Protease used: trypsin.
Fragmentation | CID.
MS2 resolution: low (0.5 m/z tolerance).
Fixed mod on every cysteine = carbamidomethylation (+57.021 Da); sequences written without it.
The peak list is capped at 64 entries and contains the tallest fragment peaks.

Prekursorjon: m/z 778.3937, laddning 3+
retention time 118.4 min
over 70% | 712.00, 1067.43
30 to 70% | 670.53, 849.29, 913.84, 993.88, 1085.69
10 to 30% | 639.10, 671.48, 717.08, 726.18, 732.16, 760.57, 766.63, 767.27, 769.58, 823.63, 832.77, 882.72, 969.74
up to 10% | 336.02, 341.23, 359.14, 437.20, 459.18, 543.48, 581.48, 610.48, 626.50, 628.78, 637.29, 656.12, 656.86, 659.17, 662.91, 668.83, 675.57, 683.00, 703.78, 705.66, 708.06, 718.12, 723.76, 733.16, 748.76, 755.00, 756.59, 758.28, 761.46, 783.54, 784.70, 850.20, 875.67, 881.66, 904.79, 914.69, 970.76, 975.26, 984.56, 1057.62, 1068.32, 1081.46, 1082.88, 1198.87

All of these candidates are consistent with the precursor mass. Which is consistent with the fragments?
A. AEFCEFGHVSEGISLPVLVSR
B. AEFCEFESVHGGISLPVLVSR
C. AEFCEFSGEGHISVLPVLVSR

Answer: C, AEFCEFSGEGHISVLPVLVSR. Matched b and y ions stand at 13 for A, 12 for B and 20 for C.

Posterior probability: 99%
Ion assignments: 610.48 [y11++]; 626.50 [b11++]; 637.29 [b5+]; 639.10 [y12++]; 670.53 [y6+]; 671.48 [y6+ iso1]; 683.00 [b12++]; 703.78 [y13++]; 712.00 [y19+++]; 726.18 [b13++]; 732.16 [y14++]; 783.54 [y7+]; 784.70 [y7+ iso1]; 823.63 [b15-H2O++]; 832.77 [b15++]; 849.29 [y16++]; 882.72 [y8+]; 913.84 [y17++]; 969.74 [y9+]; 970.76 [y9+ iso1]; 993.88 [y18++]; 1057.62 [b9+]; 1067.43 [y19++]; 1082.88 [y10+]